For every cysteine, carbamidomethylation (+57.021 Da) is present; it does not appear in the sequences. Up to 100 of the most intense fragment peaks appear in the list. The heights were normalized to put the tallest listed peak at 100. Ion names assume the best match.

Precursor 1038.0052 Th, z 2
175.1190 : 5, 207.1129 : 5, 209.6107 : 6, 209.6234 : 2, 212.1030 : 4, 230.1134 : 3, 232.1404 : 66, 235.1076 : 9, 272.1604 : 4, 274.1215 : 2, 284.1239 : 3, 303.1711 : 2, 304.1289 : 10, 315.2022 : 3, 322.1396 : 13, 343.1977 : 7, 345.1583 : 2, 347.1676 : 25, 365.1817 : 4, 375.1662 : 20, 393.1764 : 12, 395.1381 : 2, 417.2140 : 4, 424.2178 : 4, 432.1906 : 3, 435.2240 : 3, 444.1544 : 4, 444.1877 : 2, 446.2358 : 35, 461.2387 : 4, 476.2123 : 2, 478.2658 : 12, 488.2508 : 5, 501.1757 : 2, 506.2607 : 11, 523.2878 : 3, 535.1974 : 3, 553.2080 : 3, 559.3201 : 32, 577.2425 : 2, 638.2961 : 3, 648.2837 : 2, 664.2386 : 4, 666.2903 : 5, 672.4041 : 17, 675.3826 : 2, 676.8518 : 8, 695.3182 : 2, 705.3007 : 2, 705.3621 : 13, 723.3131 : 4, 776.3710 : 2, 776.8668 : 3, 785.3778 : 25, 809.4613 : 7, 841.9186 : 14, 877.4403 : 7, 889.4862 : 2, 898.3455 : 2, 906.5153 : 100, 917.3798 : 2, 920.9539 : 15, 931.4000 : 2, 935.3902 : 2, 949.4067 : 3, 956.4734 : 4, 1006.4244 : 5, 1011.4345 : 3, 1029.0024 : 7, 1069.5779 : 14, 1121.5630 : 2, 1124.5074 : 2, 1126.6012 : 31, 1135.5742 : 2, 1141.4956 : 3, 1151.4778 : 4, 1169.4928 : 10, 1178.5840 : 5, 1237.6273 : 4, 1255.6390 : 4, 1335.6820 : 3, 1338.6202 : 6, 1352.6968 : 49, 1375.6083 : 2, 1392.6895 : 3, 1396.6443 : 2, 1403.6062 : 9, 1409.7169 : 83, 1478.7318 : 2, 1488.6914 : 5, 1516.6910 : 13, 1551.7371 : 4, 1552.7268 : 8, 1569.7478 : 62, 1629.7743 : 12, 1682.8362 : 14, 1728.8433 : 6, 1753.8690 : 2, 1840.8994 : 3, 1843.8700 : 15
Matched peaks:
m/z 175.1190: y1 +R
m/z 232.1404: y2 +G
m/z 347.1676: y3 +D
m/z 446.2358: y4 +V
m/z 559.3201: y5 +I
m/z 672.4041: y6 +L
m/z 809.4613: y7 +H
m/z 906.5153: y8 +P
m/z 1069.5779: y9 +Y
m/z 1126.6012: y10 +G
m/z 1255.6390: y11 +E
m/z 1352.6968: y12 +P
m/z 676.8518: y12²⁺
m/z 1409.7169: y13 +G
m/z 705.3621: y13²⁺
m/z 1569.7478: y14 +C
m/z 785.3778: y14²⁺
m/z 1682.8362: y15 +L
m/z 841.9186: y15²⁺
m/z 1753.8690: y16 +A
m/z 877.4403: y16²⁺
m/z 1840.8994: y17 +S
m/z 920.9539: y17²⁺
m/z 956.4734: y18²⁺ +A
m/z 235.1076: b2 +YA
m/z 322.1396: b3 +S
m/z 393.1764: b4 +A
m/z 506.2607: b5 +L
m/z 666.2903: b6 +C
m/z 723.3131: b7 +G
m/z 949.4067: b9 +PE
m/z 1006.4244: b10 +G
m/z 1169.4928: b11 +Y
m/z 1403.6062: b13 +PH
m/z 1516.6910: b14 +L
m/z 1629.7743: b15 +I
m/z 1728.8433: b16 +V
m/z 1843.8700: b17 +D
m/z 889.4862: y8-NH3
m/z 1237.6273: y11-H2O
m/z 1392.6895: y13-NH3
m/z 1551.7371: y14-H2O
m/z 1552.7268: y14-NH3
m/z 776.3710: y14-H2O²⁺
m/z 776.8668: y14-NH3²⁺
m/z 304.1289: b3-H2O
m/z 375.1662: b4-H2O
m/z 488.2508: b5-H2O
m/z 648.2837: b6-H2O
m/z 705.3007: b7-H2O
m/z 931.4000: b9-H2O
m/z 1151.4778: b11-H2O
m/z 207.1129: a2
m/z 365.1817: a4
m/z 478.2658: a5
m/z 638.2961: a6
m/z 695.3182: a7
m/z 1141.4956: a11
m/z 1375.6083: a13
m/z 1488.6914: a14
m/z 1029.0024: p-H2O²⁺
m/z 212.1030: internal-ASA-H2O
m/z 230.1134: internal-ASA
m/z 272.1604: internal-SAL
m/z 274.1215: internal-LC
m/z 284.1239: internal-GPE
m/z 343.1977: internal-ASAL
m/z 345.1583: internal-ALC
m/z 432.1906: internal-SALC
m/z 444.1544: internal-CGPE
m/z 675.3826: internal-PHLIVD
What it could be:
- YASALCGPEGYPHLIVDGR (99%)
PTMs: only the fixed ones
Elemental formula: C92H139N25O28S
Monoisotopic mass: 2073.9942 Da
Bonds covered: 18 of 18
Protein match: Photosystem I reaction center subunit III (psaF, P29256)
Protein's organism: Synechocystis sp.
Measured neutral mass: 2073.996 Da

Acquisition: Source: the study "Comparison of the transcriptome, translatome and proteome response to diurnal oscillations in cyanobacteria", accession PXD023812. Species: Synechocystis sp. PCC 6803 substr. GT-I. The sample: strain: PCC 6803 substrain GT-I; material: cells; medium: BG-11; setting: turbidostat photobioreactor, artificial day-night light regime, 7% CO2. Proteolysis was carried out with trypsin. Run on Q Exactive HF, fragmented with HCD.